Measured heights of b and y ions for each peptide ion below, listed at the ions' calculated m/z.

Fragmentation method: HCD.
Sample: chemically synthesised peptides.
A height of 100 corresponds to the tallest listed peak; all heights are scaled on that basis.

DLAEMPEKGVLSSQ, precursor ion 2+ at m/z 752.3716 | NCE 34
147.076 88 y1
229.118 100 b2
234.108 66 y2
300.155 76 b3
321.140 19 y3
429.198 61 b4
434.225 7 y4
472.756 8 y9²⁺
486.229 8 b9²⁺
538.276 2 y10²⁺
560.238 6 b5
590.314 3 y6
718.409 17 y7
847.452 5 y8
944.505 84 y9
971.450 16 b9
1070.519 16 b10
1075.545 19 y10
1183.603 5 b11
1204.588 5 y11
1275.625 5 y12

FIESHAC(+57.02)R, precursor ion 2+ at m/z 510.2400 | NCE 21
175.119 3 y1
261.160 46 b2
335.150 4 y2
380.164 42 y6²⁺
390.202 16 b3
406.187 16 y3
436.706 27 y7²⁺
477.234 5 b4
543.246 14 y4
614.293 5 b5
630.278 41 y5
685.330 4 b6
759.320 100 y6
845.361 3 b7

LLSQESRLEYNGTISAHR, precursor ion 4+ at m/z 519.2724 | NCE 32
175.119 26 y1
227.175 30 b2
235.627 8 y4²⁺
292.169 10 y5²⁺
312.178 10 y2
314.207 4 b3
342.693 5 y6²⁺
383.215 19 y3
428.225 4 y8²⁺
470.247 100 y4
574.278 5 y10²⁺
583.331 52 y5
610.320 6 b10²⁺
616.638 9 y16³⁺
667.341 7 b11²⁺
684.379 14 y6
741.400 24 y7
752.387 13 y13²⁺
816.908 44 y14²⁺
855.443 9 y8
880.937 7 y15²⁺
881.952 3 b16²⁺
924.453 9 y16²⁺
1018.506 6 y9
1056.568 4 b9

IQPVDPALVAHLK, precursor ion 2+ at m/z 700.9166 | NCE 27
147.113 1 y1
242.150 38 b2
260.197 1 y2
339.203 1 b3
376.245 1 y7²⁺
397.256 2 y3
424.771 2 y8²⁺
438.271 1 b4
468.293 3 y4
482.285 5 y9²⁺
531.819 1 y10²⁺
553.298 1 b5
567.361 3 y5
580.345 100 y11²⁺
644.375 2 y12²⁺
680.445 1 y6
751.482 1 y7
848.535 26 y8
963.562 17 y9
1062.631 3 y10
1159.683 86 y11

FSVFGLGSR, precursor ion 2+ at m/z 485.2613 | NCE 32
175.119 4 y1
235.108 23 b2
262.151 1 y2
318.677 2 y6²⁺
319.172 13 y3
334.176 4 b3
368.211 1 y7²⁺
432.257 8 y4
489.278 64 y5
636.346 100 y6
735.415 42 y7
822.447 30 y8

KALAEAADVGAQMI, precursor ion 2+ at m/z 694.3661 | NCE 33
132.102 42 y1
263.142 77 y2
313.223 9 b3
384.261 13 b4
385.706 10 b8²⁺
391.201 7 y3
435.240 16 b9²⁺
463.751 31 b10²⁺
499.269 11 b11²⁺
513.303 19 b5
584.340 17 b6
628.819 13 b13²⁺
655.377 27 b7
770.404 85 b8
869.473 61 b9
926.494 100 b10
997.531 52 b11
1125.590 38 b12

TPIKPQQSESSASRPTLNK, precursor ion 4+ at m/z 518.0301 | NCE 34
147.113 34 y1
199.108 23 b2
261.156 15 y2
397.211 12 y11³⁺
440.748 4 b8²⁺
487.275 6 y9²⁺
530.791 35 y10²⁺
532.278 6 b15³⁺
543.945 29 y15³⁺
572.340 5 y5
586.643 48 y16³⁺
595.312 18 y11²⁺
624.338 11 y17³⁺
638.828 35 y12²⁺
656.688 23 y18³⁺
671.336 4 b13²⁺
702.857 11 y13²⁺
749.386 8 b14²⁺
766.887 6 y14²⁺
797.913 20 b15²⁺
815.413 100 y15²⁺
879.461 6 y16²⁺
886.510 4 y8
1060.575 12 y10
1276.649 4 y12